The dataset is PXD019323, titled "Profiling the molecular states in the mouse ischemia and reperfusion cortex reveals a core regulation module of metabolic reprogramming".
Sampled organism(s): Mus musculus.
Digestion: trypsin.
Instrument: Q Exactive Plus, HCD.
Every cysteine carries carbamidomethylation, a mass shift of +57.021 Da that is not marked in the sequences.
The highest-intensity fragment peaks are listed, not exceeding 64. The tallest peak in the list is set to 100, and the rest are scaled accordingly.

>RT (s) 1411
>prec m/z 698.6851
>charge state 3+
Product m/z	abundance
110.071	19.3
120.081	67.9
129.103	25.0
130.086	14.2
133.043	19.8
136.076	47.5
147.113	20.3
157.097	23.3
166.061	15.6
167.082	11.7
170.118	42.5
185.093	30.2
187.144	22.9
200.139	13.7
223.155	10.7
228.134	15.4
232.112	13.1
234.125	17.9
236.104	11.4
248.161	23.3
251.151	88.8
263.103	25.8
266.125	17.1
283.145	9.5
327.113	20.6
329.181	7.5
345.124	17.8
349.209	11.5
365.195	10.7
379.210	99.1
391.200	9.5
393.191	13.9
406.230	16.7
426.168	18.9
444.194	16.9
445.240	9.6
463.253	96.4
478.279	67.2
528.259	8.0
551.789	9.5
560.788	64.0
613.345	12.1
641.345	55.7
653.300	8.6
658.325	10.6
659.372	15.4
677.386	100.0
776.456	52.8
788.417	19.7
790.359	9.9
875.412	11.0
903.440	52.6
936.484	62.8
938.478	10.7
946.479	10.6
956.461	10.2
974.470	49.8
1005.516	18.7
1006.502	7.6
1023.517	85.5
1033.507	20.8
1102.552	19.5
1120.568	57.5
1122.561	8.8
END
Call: LHQVYFDAPSCVK[hydroxyisobutyryl]GGTTK, probability 0.90
Modifications: hydroxyisobutyrylation on K13
Monoisotopic mass: 2093.0252 Da
Precursor mass error: +4.0 ppm
Bond coverage: 16 of 17
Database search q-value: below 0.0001
Protein match: Synaptophysin (Syp, Q62277)
Protein's organism: Mus musculus
Stretches of unproven order: L1-H2
Assigned peaks: imm(H) (110.071), imm(F) (120.081), y1-H2O (129.103), y1-NH3 (130.086), imm(C(cam)) (133.043), imm(Y) (136.076), y1 (147.113), internal-PS-CO (157.097), internal-PS-H2O (167.082), internal-PS (185.093), internal-QV-CO (200.139), a2 (223.155), internal-QV (228.134), y2 (248.161), b2 (251.151), internal-FD (263.103), internal-HQ (266.125), internal-PSC-H2O (327.113), internal-K[hydroxyisobutyryl]GG (329.181), internal-PSC (345.124), y3 (349.209), internal-HQV (365.195), b3 (379.210), internal-QVY (391.200), y4 (406.230), internal-YFD (426.168), internal-PSCV (444.194), y5-H2O (445.240), y5 (463.253), b4 (478.279), internal-HQVY (528.259), y10^2+ (560.788), a5 (613.345), b5 (641.345), internal-PSCVK[hydroxyisobutyryl] (658.325), y6-H2O (659.372), y6 (677.386), y7 (776.456), b6 (788.417), b7 (903.440), y8 (936.484), a8 (946.479), b8-H2O (956.461), b8 (974.470), y9 (1023.517), y10-H2O (1102.552), y10 (1120.568)